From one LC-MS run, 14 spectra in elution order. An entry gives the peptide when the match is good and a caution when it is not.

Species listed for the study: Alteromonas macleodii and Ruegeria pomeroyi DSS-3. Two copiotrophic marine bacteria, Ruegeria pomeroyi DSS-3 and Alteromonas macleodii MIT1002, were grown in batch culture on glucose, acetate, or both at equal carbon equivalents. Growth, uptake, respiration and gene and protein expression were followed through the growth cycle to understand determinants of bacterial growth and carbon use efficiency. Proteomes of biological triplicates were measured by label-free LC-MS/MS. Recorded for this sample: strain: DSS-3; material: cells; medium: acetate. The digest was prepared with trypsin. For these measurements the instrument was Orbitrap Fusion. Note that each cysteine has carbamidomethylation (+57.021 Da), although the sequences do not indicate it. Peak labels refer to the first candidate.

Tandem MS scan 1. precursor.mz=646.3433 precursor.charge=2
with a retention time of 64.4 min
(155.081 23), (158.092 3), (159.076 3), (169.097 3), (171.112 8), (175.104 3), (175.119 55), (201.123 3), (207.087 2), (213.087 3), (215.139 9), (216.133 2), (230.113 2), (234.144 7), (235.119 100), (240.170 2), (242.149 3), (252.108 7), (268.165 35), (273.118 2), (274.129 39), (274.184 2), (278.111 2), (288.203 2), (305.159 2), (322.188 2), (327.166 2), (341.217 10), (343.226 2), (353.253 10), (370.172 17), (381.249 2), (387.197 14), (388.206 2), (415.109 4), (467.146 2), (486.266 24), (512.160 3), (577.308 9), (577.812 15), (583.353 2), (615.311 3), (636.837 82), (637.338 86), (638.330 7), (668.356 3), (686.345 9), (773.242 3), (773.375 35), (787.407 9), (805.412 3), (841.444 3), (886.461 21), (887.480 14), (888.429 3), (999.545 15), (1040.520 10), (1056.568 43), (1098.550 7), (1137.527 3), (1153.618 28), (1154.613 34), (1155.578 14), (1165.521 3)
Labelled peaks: -
Candidate: unknown

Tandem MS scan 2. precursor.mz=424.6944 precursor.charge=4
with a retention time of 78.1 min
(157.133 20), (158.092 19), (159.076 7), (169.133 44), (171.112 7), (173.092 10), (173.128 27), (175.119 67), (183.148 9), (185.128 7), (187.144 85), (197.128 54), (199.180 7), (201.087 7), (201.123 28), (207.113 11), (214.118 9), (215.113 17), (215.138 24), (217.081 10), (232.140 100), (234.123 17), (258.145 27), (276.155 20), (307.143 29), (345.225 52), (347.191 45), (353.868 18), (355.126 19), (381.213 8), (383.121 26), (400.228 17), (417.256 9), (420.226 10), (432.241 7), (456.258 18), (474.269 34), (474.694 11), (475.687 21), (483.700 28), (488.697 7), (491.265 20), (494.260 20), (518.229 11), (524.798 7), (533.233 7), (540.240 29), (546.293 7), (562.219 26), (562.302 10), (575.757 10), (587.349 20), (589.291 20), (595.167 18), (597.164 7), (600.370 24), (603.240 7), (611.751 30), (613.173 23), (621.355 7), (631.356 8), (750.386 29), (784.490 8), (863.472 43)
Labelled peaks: -
Candidate: unidentified

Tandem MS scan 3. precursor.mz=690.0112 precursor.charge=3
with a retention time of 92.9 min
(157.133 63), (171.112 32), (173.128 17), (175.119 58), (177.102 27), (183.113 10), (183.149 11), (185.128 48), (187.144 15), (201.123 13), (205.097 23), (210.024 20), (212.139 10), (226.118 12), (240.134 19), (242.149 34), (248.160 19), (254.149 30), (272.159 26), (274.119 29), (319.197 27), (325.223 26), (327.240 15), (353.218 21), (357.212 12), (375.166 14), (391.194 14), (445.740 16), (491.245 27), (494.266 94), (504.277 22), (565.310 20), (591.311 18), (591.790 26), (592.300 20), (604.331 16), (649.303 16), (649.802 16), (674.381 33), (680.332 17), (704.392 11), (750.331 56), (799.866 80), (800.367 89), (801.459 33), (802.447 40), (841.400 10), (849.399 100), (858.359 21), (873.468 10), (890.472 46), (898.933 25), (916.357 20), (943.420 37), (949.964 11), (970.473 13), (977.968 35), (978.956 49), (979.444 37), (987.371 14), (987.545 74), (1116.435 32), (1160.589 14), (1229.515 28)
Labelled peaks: -
Candidate: not identified

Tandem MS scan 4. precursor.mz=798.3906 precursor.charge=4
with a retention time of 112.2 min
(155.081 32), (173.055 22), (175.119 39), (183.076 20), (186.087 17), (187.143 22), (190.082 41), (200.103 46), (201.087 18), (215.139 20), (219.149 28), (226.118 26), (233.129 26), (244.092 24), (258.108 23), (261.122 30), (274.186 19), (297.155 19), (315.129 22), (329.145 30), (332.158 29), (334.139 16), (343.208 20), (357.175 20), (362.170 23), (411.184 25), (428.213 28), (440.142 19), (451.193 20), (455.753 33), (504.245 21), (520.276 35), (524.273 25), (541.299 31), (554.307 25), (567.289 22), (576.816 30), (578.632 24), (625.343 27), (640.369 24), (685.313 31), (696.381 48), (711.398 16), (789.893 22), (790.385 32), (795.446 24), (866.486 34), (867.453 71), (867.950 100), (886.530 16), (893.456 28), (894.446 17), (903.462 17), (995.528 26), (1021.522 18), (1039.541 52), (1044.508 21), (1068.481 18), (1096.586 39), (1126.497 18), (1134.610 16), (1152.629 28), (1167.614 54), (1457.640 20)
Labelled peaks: -
Candidate: none found
Several fragments fit a peptide of similar m/z: QAEVIVAQAELIAANG [z=2] - y_2 190.08, b_2 200.10, y_3 261.12, b_3 329.15, y_4 332.16, b_4 428.21, b_5 541.30, b_6 640.37, b_10 1039.54, b_11 1152.63

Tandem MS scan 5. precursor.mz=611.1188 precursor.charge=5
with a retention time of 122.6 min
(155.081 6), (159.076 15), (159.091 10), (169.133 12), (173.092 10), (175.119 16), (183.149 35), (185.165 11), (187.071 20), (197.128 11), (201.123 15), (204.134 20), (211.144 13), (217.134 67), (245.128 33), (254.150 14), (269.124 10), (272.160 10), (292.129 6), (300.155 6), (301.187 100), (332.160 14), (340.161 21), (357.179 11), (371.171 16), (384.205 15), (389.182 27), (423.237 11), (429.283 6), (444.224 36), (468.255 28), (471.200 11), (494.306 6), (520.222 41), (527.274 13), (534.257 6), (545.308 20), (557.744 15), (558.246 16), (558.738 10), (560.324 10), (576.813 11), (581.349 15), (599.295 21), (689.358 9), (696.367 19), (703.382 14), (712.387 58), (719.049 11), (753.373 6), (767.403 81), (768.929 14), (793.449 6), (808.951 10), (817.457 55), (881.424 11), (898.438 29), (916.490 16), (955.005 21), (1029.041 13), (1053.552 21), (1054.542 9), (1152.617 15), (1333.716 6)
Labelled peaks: -
Candidate: unidentified
Several fragments fit a peptide of similar m/z: ADIKPGNAMPFSGMPIGTIVHNIEMKPGK [z=5] - b_2 187.07, y_2 204.13, b_3 300.16, y_3 301.19, y_4 429.28, y_5 560.32, b_7 696.37, b_8 767.40, y_8 916.49, y_9 1053.55, y_10 1152.62

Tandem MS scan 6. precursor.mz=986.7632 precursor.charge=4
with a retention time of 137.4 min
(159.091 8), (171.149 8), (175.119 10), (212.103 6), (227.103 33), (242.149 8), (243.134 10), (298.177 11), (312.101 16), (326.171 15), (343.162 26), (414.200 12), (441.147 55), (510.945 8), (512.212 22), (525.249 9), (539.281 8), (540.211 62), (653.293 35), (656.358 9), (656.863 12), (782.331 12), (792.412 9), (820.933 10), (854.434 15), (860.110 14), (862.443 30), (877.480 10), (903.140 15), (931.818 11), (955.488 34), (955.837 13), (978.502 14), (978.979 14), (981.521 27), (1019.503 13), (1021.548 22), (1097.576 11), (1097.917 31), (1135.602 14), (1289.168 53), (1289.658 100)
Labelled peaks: -
Candidate: unassigned

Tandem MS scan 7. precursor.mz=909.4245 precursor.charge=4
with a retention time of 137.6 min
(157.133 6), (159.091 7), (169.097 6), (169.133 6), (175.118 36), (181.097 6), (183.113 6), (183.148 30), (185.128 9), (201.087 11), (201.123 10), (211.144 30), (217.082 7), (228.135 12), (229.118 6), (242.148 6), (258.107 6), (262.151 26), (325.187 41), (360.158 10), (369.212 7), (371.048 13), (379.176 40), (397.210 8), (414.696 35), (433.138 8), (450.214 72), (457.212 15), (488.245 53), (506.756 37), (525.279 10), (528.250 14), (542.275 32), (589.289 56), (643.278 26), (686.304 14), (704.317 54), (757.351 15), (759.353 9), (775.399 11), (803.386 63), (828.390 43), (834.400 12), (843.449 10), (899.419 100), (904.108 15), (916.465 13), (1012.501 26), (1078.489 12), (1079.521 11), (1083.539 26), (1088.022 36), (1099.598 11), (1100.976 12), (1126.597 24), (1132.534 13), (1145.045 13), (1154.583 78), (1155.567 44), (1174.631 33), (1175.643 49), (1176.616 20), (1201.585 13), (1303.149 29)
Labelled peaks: -
Candidate: no reliable match

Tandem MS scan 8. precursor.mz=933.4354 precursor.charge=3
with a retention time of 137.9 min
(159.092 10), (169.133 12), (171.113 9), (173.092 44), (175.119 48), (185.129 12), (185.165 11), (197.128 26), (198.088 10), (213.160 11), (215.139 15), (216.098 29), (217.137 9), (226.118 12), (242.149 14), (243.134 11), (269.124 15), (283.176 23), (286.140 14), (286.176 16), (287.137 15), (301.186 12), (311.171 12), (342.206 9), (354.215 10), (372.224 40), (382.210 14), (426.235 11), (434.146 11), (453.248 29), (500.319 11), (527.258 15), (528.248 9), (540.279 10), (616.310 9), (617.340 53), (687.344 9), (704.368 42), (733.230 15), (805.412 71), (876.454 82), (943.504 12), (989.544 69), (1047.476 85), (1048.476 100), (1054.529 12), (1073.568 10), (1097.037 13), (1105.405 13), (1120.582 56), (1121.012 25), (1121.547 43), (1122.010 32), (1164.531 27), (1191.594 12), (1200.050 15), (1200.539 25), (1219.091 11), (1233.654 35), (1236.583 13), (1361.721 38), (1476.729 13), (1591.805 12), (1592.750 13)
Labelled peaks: -
Candidate: no confident match

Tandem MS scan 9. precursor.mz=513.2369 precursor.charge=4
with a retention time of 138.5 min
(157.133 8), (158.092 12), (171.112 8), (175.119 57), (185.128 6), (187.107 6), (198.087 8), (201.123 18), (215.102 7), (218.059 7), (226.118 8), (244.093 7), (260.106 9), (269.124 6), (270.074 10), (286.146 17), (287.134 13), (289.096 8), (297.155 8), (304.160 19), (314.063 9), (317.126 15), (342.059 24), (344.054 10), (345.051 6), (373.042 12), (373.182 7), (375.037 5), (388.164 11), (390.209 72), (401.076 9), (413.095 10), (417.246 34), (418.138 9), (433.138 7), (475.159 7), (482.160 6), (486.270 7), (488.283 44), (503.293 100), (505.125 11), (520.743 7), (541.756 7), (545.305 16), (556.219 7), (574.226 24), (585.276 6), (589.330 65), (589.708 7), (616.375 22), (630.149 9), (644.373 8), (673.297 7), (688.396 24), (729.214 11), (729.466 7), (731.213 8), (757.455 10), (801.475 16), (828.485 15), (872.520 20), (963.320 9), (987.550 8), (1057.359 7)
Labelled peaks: -
Candidate: unassigned

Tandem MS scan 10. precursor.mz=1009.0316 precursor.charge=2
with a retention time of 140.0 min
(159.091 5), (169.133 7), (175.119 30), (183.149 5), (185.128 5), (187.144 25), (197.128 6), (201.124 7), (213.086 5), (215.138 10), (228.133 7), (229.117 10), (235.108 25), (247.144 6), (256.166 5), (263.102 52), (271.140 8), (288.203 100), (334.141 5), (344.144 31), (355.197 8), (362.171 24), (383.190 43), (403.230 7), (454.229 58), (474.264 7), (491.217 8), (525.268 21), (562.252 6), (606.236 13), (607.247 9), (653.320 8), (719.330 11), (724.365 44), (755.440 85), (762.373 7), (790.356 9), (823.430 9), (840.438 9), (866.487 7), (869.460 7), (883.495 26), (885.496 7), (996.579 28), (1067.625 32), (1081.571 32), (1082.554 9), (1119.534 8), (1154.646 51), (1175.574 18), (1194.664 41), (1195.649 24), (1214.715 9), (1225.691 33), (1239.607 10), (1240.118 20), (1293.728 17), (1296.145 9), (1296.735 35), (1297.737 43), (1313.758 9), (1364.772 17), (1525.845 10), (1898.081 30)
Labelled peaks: -
Candidate: not identified

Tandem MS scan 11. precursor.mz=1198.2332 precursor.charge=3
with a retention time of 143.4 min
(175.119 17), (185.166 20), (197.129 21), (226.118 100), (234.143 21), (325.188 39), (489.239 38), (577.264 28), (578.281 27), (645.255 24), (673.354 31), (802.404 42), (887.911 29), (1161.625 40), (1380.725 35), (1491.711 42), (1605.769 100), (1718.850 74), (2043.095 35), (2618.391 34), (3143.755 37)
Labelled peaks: -
Candidate: unassigned

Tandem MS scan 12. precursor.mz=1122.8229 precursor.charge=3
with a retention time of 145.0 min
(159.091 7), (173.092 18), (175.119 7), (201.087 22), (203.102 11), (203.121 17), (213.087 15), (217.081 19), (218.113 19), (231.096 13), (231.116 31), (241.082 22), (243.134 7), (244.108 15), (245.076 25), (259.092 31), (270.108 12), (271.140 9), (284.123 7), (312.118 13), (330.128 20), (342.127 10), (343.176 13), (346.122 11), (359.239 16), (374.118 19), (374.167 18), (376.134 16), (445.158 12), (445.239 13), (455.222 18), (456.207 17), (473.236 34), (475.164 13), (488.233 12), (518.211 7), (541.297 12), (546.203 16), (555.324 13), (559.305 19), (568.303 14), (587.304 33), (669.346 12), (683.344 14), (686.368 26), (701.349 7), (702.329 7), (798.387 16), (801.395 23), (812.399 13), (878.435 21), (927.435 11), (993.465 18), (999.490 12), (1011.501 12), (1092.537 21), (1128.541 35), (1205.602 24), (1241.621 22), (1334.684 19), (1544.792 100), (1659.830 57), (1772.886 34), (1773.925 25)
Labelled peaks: -
Candidate: no reliable match
Several fragments fit a peptide of similar m/z: TTGNVIDPLEIVDEFGADALR [z=2] - y_1 175.12, b_2 203.10, y_3 359.24, b_4 374.17, b_5 473.24, b_7 701.35, y_8 878.44, y_9 993.47, y_10 1092.54, y_14 1544.79, y_15 1659.83

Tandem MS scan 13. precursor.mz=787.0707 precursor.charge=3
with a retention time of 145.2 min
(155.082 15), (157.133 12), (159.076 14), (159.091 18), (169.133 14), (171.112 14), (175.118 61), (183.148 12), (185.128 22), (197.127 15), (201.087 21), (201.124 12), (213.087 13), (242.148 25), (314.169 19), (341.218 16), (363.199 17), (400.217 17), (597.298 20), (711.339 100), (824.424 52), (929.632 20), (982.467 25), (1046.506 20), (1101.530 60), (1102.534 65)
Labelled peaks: -
Candidate: unassigned

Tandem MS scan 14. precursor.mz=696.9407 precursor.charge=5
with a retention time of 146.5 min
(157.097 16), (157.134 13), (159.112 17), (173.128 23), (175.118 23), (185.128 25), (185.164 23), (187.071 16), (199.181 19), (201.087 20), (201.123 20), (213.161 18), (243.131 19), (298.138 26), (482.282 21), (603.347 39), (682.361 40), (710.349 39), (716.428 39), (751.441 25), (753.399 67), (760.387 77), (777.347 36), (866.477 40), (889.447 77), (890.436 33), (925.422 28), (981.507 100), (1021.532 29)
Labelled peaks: -
Candidate: no peptide assigned